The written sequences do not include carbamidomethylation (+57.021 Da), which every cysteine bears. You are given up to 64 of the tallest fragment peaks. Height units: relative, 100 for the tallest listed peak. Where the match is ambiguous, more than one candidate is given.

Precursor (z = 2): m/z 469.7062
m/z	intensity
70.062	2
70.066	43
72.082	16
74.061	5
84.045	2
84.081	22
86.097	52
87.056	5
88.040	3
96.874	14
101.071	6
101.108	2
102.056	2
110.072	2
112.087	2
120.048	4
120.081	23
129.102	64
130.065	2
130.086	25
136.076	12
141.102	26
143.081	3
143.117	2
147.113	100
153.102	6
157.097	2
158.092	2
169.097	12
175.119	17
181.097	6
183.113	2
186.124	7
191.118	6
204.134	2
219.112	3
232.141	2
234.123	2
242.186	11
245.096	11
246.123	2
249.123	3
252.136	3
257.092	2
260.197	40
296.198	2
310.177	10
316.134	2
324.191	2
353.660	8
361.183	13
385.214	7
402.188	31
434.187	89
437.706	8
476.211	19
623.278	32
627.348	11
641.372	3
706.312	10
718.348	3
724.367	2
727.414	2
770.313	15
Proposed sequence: APM(ox)FN(deam)ADR
Certainty: 99%
Next best: n/a
Calculated monoisotopic mass: 937.3964 Da
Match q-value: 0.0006
Order taken from the database: A6-D7
Marked peaks: {"y1": 175.119, "y3": 361.183, "y4": 476.211, "y5": 623.278, "y6": 770.313, "y7++": 434.187, "b2": 169.097, "b3": 316.134, "y1-NH3": 158.092, "y6-CH4SO": 706.312, "y7-CH4SO++": 402.188, "b3-CH4SO": 252.136, "a2": 141.102, "prec-CH4SO++": 437.706, "imm P": 70.066, "imm D": 88.040, "imm R-NH3": 112.087, "imm F": 120.081}

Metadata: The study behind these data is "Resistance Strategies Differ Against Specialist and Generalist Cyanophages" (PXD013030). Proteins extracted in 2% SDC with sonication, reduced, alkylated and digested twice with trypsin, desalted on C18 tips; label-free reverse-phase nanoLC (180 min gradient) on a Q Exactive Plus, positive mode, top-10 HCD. Sample conditions: organism: Synechococcus; treatment: cyanophage infection. Proteins were proteolysed with trypsin. Tandem mass spectra were obtained by HCD.